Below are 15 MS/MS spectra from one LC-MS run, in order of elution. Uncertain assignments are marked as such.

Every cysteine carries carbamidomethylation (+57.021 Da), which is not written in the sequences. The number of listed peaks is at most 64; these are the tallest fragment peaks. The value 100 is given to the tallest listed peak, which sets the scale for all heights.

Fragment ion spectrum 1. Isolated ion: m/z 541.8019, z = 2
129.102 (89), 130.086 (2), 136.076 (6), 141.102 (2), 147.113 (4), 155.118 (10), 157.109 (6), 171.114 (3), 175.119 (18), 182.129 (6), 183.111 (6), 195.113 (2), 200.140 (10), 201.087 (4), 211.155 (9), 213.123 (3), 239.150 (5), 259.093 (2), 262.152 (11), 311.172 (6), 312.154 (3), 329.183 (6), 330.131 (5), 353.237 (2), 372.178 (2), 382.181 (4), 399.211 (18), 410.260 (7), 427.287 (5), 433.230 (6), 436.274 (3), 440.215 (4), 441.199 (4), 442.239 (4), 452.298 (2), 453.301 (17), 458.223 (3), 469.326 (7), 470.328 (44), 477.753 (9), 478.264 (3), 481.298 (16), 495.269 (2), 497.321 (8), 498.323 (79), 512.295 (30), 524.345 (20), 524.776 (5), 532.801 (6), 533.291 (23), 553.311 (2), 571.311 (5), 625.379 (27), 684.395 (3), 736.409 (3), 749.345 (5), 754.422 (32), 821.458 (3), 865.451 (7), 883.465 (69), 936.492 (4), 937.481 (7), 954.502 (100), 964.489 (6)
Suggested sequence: KAEEILHSR (confident, 99%)
Error: +1.1 ppm
Bond coverage: 8 of 8
Species: Bombyx mori
Assigned peaks: y1-H2O at 157.109, y1 at 175.119, b2-H2O at 182.129, b2-NH3 at 183.111, b2 at 200.140, int. AE at 201.087, int. EE at 259.093, y2 at 262.152, b3-H2O at 311.172, b3-NH3 at 312.154, b3 at 329.183, int. AEE at 330.131, int. EEI at 372.178, y3-NH3 at 382.181, y3 at 399.211, y7-H2O++ at 433.230, b4-H2O at 440.215, b4-NH3 at 441.199, y7++ at 442.239, b4 at 458.223, y8++ at 477.753, y4-NH3 at 495.269, y4 at 512.295, parent-H2O++ at 532.801, parent-NH3++ at 533.291, b5 at 571.311, y5 at 625.379, b6 at 684.395, y6-H2O at 736.409, y6 at 754.422, b7 at 821.458, y7-H2O at 865.451, y7 at 883.465, y8-H2O at 936.492, y8-NH3 at 937.481, y8 at 954.502

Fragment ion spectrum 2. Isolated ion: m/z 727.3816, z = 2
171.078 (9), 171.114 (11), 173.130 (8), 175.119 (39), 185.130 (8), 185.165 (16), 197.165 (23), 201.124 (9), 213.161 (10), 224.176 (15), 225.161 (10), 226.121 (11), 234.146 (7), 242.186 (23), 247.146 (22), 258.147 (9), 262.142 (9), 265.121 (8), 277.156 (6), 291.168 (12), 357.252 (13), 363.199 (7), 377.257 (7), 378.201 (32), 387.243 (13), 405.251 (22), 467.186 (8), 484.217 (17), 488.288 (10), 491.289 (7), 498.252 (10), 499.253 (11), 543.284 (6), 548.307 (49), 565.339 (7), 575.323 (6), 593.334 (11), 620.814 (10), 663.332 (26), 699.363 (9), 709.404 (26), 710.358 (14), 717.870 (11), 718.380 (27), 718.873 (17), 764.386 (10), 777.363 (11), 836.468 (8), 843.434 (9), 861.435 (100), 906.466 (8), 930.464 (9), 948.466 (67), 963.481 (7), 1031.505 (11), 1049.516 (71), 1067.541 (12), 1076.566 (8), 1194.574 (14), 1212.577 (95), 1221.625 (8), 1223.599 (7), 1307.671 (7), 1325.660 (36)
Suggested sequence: KLYTSPTDGLSGSK (confident, 99%)
Error: +1.8 ppm
Bond coverage: 13 of 13
Assigned peaks: int. GL at 171.114, int. LS-CO at 173.130, int. LS at 201.124, b2-H2O at 224.176, b2-NH3 at 225.161, y2 at 234.146, b2 at 242.186, int. GLS at 258.147, int. YT at 265.121, int. LY at 277.156, y3 at 291.168, a3 at 377.257, y4 at 378.201, b3-H2O at 387.243, b3 at 405.251, b4-H2O at 488.288, y5 at 491.289, y6 at 548.307, a5 at 565.339, b5-H2O at 575.323, b5 at 593.334, y7 at 663.332, parent-H2O++ at 718.380, parent-NH3++ at 718.873, y8 at 764.386, y9-H2O at 843.434, y9 at 861.435, b8 at 906.466, y10-H2O at 930.464, y10 at 948.466, b9 at 963.481, y11-H2O at 1031.505, y11 at 1049.516, b10 at 1076.566, y12-H2O at 1194.574, y12 at 1212.577, b13 at 1307.671, y13 at 1325.660

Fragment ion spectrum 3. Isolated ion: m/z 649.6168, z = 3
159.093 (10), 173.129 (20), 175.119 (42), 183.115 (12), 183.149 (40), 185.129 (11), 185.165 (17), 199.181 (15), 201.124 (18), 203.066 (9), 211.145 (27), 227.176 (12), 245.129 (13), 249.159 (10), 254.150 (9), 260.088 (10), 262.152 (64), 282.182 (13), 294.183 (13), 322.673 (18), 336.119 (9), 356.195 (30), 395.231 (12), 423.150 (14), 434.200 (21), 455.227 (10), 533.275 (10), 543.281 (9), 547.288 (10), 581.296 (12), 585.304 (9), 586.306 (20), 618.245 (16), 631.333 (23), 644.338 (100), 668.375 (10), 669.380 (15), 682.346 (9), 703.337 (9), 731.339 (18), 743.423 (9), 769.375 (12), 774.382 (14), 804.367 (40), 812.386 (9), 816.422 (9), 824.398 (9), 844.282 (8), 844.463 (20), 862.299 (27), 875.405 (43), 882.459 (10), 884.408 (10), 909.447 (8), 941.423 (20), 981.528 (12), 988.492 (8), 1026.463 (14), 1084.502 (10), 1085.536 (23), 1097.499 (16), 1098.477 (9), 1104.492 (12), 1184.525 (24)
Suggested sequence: DTCQGDGGAPLACPIGDSR (confident, 99%)
Error: +1.4 ppm
Bond coverage: 9 of 18
Species: Bombyx mori
Assigned peaks: y1 at 175.119, int. GDS at 260.088, y2 at 262.152, int. APL at 282.182, y6++ at 322.673, y4 at 434.200, y10++ at 543.281, y5 at 547.288, y6 at 644.338, y7 at 804.367, b9 at 862.299, y8 at 875.405, y9 at 988.492, y10 at 1085.536

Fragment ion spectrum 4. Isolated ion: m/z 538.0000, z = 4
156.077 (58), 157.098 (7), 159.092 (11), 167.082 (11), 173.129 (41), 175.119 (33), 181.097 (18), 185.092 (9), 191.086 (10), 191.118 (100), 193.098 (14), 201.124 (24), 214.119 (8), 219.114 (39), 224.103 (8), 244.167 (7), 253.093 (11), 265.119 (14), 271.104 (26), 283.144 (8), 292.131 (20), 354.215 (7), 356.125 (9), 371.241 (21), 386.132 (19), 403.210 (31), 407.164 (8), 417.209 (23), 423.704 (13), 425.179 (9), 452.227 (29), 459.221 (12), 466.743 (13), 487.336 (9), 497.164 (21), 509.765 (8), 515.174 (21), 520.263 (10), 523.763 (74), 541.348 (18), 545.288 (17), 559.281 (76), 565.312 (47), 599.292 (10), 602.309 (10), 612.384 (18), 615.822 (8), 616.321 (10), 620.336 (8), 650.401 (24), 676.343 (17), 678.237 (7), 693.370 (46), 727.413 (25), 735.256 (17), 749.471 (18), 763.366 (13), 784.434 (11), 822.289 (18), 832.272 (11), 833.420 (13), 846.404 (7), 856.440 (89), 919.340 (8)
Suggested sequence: SLFHNPHVNALPSGYEDDH (confident, 99%)
Error: +2.2 ppm
Bond coverage: 14 of 18
Species: Bombyx mori
Assigned peaks: y1 at 156.077, a2 at 173.129, b2 at 201.124, y2-H2O at 253.093, y2 at 271.104, y3 at 386.132, b7++ at 417.209, b8++ at 466.743, y4-H2O at 497.164, y4 at 515.174, b9++ at 523.763, b10++ at 559.281, b5 at 599.292, b11++ at 615.822, b11++ isotope at 616.321, y5 at 678.237, y6 at 735.256, y7 at 822.289, y8 at 919.340

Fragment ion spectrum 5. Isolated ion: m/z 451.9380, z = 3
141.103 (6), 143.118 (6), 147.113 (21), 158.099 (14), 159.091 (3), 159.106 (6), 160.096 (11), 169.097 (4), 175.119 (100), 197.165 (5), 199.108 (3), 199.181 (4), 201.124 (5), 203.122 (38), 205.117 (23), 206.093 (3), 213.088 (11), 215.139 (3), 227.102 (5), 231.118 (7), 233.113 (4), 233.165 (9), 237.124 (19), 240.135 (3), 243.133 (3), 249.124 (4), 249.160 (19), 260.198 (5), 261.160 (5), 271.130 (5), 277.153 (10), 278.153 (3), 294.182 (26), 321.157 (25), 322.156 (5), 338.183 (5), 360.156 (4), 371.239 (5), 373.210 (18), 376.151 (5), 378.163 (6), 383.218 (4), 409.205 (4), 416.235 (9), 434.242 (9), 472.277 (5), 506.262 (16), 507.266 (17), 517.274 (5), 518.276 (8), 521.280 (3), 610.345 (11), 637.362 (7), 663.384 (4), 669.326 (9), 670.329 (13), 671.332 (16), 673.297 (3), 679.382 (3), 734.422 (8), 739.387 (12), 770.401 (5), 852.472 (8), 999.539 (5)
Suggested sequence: KIIFLEGGLHAR (confident, 99%)
Error: -0.5 ppm
Bond coverage: 6 of 11
Species: Bombyx mori
Assigned peaks: y1 at 175.119, y3 at 383.218, y6 at 610.345, y7 at 739.387, y8 at 852.472, y9 at 999.539

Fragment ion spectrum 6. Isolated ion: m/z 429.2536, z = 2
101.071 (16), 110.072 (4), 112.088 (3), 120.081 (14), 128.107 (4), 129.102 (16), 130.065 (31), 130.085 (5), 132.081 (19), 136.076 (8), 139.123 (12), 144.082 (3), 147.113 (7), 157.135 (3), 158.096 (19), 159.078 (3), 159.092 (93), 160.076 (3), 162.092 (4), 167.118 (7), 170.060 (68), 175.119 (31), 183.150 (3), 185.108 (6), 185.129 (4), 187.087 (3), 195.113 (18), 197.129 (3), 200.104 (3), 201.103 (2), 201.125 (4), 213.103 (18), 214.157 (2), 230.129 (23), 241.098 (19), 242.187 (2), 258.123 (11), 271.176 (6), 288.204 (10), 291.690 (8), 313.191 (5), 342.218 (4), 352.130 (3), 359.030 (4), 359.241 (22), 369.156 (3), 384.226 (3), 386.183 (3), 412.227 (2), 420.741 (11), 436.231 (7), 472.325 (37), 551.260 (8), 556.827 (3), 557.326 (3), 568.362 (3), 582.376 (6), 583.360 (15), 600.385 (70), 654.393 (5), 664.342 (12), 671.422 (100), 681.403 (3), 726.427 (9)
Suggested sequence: WAQLALR (confident, 99%)
Error: +0.8 ppm
Bond coverage: 6 of 6
Assigned peaks: Imm-Q at 101.071, Imm-R-NH3 at 112.088, int. LA-CO at 157.135, Imm-W at 159.092, y1 at 175.119, int. LA at 185.129, int. AQ at 200.104, a2 at 230.129, b2 at 258.123, y2-NH3 at 271.176, y2 at 288.204, y3-NH3 at 342.218, y3 at 359.241, b3-NH3 at 369.156, int. AQLA at 384.226, b3 at 386.183, parent-NH3++ at 420.741, y4 at 472.325, y5-NH3 at 583.360, y5 at 600.385, y6-NH3 at 654.393, y6 at 671.422

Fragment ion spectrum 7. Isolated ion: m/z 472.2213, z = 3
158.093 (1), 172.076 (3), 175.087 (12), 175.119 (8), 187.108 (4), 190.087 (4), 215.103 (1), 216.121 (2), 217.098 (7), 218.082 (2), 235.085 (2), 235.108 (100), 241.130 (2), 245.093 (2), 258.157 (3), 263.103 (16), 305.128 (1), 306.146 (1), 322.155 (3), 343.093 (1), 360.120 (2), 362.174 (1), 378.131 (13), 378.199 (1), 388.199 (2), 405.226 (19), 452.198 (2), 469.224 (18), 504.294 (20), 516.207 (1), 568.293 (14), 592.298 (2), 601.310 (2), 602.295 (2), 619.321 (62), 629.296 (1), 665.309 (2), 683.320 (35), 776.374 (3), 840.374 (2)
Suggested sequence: DRDELFEEFSK (tentative, 60%)
Assigned peaks: b5-H2O++ at 306.146, b4 at 516.207, b5 at 629.296
Probable co-eluting peptide: DFDVFM[+15.9949]R (2+), giving y1 at 175.119, b2 at 263.103, y2 at 322.155, b3 at 378.131, y3 at 469.224, y4 at 568.293, y5 at 683.320

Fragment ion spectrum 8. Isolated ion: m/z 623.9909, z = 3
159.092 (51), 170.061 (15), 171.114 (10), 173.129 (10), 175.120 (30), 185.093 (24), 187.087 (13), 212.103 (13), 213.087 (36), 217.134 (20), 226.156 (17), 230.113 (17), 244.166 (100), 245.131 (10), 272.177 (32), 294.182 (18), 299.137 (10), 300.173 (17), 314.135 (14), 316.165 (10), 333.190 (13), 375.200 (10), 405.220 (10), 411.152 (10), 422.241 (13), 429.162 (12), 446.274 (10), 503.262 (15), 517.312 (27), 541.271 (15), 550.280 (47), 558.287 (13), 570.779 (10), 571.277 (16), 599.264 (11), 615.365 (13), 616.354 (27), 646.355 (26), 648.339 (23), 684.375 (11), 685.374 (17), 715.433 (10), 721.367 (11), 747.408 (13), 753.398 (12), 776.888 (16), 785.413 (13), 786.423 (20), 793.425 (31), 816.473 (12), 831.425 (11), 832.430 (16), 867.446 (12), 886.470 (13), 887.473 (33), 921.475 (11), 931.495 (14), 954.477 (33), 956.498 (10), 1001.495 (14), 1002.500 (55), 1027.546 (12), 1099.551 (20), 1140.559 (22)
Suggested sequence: KNEYLVTTQFEAISAR (fairly confident, 90%)
Error: -6.6 ppm
Bond coverage: 8 of 15
Species: Bombyx mori
Assigned peaks: y1 at 175.120, y3-NH3 at 316.165, y3 at 333.190, y4 at 446.274, y9-NH3++ at 503.262, y5 at 517.312, y6 at 646.355, b5 at 648.339, b6 at 747.408, y7 at 793.425, b7-NH3 at 831.425, b8-H2O at 931.495
Probable co-eluting peptide: FPDTTYVQFK (2+), giving b2 at 245.131, y2 at 294.182, y3 at 422.241, y5 at 684.375, y7 at 886.470, y8 at 1001.495

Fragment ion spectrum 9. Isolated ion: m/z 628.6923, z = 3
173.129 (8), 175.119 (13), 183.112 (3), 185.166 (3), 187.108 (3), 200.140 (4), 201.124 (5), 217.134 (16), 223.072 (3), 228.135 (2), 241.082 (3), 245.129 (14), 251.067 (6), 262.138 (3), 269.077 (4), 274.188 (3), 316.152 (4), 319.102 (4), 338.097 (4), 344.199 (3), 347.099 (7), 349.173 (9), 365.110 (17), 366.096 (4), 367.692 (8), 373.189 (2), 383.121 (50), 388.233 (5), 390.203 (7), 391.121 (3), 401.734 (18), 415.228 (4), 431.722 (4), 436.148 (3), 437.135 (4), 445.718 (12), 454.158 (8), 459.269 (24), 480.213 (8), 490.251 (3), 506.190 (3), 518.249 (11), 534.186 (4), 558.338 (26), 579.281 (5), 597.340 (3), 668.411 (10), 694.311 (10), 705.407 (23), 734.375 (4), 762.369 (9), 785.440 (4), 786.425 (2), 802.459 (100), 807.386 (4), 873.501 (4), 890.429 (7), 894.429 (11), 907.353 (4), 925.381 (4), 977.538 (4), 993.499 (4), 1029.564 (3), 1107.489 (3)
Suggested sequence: VLDYKNELIQPVVTPR (tentative, 55%) or ELIRLETEARIVAQDK (doubtful, 5%)
Assigned peaks for the leading candidate: y1 at 175.119, a2 at 185.166, y4-NH3++ at 228.135, b7++ at 431.722, y6 at 668.411

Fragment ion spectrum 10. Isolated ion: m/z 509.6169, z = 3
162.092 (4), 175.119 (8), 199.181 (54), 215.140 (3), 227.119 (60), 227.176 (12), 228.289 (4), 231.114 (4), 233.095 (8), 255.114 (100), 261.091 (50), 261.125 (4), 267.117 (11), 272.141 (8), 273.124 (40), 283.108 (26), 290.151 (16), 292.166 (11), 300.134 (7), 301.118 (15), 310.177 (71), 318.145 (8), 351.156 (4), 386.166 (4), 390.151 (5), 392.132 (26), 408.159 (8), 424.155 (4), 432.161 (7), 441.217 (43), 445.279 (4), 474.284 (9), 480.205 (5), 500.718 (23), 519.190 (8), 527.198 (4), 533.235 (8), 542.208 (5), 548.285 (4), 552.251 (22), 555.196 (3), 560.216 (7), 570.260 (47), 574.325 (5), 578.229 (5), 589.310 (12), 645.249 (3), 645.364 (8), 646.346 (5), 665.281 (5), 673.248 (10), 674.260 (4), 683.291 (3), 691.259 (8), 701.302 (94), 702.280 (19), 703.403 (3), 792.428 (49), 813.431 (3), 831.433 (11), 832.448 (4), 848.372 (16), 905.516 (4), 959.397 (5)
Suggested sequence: QKGPATLEIDWIR (fairly confident, 90%)
Error: +2.4 ppm
Bond coverage: 5 of 12
Species: Bombyx mori
Assigned peaks: y1 at 175.119, b6++ at 292.166, y3 at 474.284, y4 at 589.310, y6-H2O at 813.431, y6 at 831.433
Probable co-eluting peptide: LIFAENAIK (2+), giving b2 at 227.176, b4 at 445.279, b5 at 574.325, y7 at 792.428, y8 at 905.516

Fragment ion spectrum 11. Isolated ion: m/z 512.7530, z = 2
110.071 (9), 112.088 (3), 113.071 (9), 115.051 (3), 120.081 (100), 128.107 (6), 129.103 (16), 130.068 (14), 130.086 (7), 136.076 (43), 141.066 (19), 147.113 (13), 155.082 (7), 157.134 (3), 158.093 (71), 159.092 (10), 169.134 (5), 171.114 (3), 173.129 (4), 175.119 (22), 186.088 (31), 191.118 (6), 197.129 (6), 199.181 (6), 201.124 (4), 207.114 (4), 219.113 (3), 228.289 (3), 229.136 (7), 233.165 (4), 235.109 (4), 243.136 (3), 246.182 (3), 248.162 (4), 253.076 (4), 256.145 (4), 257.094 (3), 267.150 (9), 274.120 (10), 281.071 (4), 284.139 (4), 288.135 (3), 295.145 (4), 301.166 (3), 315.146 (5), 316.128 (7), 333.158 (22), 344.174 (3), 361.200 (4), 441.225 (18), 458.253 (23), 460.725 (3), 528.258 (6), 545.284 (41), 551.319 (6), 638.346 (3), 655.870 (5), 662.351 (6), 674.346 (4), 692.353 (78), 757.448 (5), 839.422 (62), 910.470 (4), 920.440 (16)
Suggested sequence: NAFFSPWR (confident, 99%)
Error: -1.2 ppm
Bond coverage: 6 of 7
Assigned peaks: Imm-R-NH3 at 112.088, Imm-F at 120.081, a2 at 158.093, Imm-W at 159.092, y1 at 175.119, b2 at 186.088, int. AF-CO at 191.118, int. FS-CO at 207.114, int. AF at 219.113, int. FS at 235.109, int. PW-CO at 256.145, int. FF-CO at 267.150, int. PW at 284.139, int. FF at 295.145, b3-H2O at 315.146, b3-NH3 at 316.128, b3 at 333.158, y2-NH3 at 344.174, y2 at 361.200, y3-NH3 at 441.225, y3 at 458.253, y4-NH3 at 528.258, y4 at 545.284, y5-H2O at 674.346, y5 at 692.353, y6 at 839.422

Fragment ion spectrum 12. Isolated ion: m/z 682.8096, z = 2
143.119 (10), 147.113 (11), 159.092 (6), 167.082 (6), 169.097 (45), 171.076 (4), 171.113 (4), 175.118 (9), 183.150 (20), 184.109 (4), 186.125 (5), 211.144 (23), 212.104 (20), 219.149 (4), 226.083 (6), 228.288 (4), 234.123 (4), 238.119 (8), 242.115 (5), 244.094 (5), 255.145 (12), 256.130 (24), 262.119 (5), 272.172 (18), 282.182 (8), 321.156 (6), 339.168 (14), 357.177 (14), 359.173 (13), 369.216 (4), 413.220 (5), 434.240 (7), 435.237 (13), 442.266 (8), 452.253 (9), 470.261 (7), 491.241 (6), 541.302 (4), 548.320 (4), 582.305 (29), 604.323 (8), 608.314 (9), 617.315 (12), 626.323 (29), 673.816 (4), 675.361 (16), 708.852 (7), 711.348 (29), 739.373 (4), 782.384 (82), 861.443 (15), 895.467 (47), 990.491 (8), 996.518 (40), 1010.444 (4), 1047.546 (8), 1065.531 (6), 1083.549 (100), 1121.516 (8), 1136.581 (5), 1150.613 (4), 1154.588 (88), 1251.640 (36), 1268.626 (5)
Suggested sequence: QDMEWALNAMR (fairly confident, 90%)
Error: +2.5 ppm
Bond coverage: 7 of 10
Species: Bombyx mori
Assigned peaks: Imm-W at 159.092, y1 at 175.118, b2-H2O at 226.083, b2 at 244.094, y4 at 491.241, y5 at 604.323, parent-H2O++ at 673.816, y6 at 675.361, y7 at 861.443, y8 at 990.491, y9 at 1121.516

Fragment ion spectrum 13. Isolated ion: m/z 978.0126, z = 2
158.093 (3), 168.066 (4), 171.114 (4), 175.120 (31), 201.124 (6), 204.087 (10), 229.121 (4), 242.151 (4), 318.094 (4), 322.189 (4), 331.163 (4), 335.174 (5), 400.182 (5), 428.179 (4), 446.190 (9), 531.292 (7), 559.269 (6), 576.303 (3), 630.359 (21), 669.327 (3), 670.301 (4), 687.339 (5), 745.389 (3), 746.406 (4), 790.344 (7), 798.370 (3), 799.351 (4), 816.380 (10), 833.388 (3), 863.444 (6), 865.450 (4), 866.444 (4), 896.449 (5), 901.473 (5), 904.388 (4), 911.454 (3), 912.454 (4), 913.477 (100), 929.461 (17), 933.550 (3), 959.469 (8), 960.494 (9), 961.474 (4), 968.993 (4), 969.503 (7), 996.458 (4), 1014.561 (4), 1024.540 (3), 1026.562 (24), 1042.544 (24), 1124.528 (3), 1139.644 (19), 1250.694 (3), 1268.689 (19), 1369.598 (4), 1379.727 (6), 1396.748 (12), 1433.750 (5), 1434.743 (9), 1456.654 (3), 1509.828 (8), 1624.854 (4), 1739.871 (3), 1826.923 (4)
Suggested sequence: KSDDLQELIPADLNIDR (confident, 99%)
Error: +5.1 ppm
Bond coverage: 12 of 16
Assigned peaks: y1-NH3 at 158.093, y1 at 175.120, int. DL-CO at 201.124, int. DL at 229.121, int. LQ at 242.151, int. SDD at 318.094, b3 at 331.163, b4-H2O at 428.179, b4 at 446.190, b5 at 559.269, y5 at 630.359, b6-H2O at 669.327, b6-NH3 at 670.301, b6 at 687.339, y6 at 745.389, y13-H2O++ at 746.406, b7-H2O at 798.370, b7-NH3 at 799.351, b7 at 816.380, y8-NH3 at 896.449, b8-H2O at 911.454, y8 at 913.477, b8 at 929.461, parent-NH3++ at 969.503, b9-H2O at 1024.540, y9 at 1026.562, b9 at 1042.544, y10 at 1139.644, y11 at 1268.689, y12-NH3 at 1379.727, y12 at 1396.748, y13 at 1509.828, y14 at 1624.854, y15 at 1739.871, y16 at 1826.923

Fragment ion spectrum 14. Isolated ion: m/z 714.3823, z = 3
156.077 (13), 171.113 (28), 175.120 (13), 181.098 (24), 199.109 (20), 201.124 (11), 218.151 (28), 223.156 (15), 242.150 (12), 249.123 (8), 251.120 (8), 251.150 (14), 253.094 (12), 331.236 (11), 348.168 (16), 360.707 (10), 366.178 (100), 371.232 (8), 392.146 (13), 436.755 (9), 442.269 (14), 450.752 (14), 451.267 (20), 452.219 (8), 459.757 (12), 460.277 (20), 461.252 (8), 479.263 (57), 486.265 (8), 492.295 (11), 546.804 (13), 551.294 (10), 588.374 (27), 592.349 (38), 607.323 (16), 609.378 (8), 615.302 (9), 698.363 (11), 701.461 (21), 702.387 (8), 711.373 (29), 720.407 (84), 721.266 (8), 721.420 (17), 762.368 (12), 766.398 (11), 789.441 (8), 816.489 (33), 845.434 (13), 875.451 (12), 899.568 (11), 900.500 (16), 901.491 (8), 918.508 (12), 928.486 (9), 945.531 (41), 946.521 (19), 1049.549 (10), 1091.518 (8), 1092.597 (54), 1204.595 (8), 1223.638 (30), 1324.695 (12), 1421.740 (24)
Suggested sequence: VASAVTPVPGGVGPMTVAMLMR (tentative, 60%)
Assigned peaks: b2 at 171.113, y1 at 175.120, b11-H2O at 918.508, y9 at 1049.549, b13 at 1092.597, b16 at 1421.740

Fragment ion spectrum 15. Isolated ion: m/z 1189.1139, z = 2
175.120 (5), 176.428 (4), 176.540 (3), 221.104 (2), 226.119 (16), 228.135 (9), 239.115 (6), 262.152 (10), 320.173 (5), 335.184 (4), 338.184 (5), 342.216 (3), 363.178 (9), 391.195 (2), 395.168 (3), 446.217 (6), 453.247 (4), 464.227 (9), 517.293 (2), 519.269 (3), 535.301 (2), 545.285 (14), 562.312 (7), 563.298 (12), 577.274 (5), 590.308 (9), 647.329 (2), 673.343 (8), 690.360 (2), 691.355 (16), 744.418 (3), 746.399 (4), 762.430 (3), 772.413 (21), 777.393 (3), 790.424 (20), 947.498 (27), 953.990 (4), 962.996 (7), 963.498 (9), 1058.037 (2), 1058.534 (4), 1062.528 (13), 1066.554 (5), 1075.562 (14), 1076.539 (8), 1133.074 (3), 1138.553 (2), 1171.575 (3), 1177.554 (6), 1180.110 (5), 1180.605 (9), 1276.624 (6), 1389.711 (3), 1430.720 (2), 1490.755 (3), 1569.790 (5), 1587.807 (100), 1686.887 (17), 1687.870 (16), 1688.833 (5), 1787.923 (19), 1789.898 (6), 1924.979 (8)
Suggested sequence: LNPQHTVPTLVDDGLSIWESR (confident, 99%)
Error: +2.5 ppm
Bond coverage: 17 of 20
Species: Bombyx mori
Assigned peaks: y1 at 175.120, int. HT-H2O at 221.104, int. PQ at 226.119, b2 at 228.135, int. HT at 239.115, y2 at 262.152, int. HTV-H2O at 320.173, int. HTV at 338.184, int. PQH at 363.178, y3 at 391.195, b4 at 453.247, int. PQHT at 464.227, a5 at 562.312, int. PQHTV at 563.298, y4 at 577.274, b5 at 590.308, b6-H2O at 673.343, y5 at 690.360, b6 at 691.355, a7 at 762.430, b7-H2O at 772.413, y6 at 777.393, b7 at 790.424, y8 at 947.498, y17-H2O++ at 953.990, y17++ at 962.996, y17++ isotope at 963.498, b19++ at 1058.534, y9 at 1062.528, y19-H2O++ at 1066.554, y19++ at 1075.562, y10 at 1177.554, parent-H2O++ at 1180.110, parent-NH3++ at 1180.605, y11 at 1276.624, y12 at 1389.711, b13 at 1430.720, y13 at 1490.755, y14-H2O at 1569.790, y14 at 1587.807, y15 at 1686.887, b16 at 1687.870, y16 at 1787.923, y17 at 1924.979

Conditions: The biological material was derived from Bombyx mori. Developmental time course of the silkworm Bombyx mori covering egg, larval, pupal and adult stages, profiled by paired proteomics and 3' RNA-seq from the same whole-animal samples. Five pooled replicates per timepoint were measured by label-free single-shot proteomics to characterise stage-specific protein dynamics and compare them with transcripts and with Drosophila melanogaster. Sample details: material: whole animal; time: pupa, day 3 post-pupation; stage: pupa. Protein digestion was performed with trypsin. Instrument: Orbitrap Exploris 480 (fragmentation by HCD).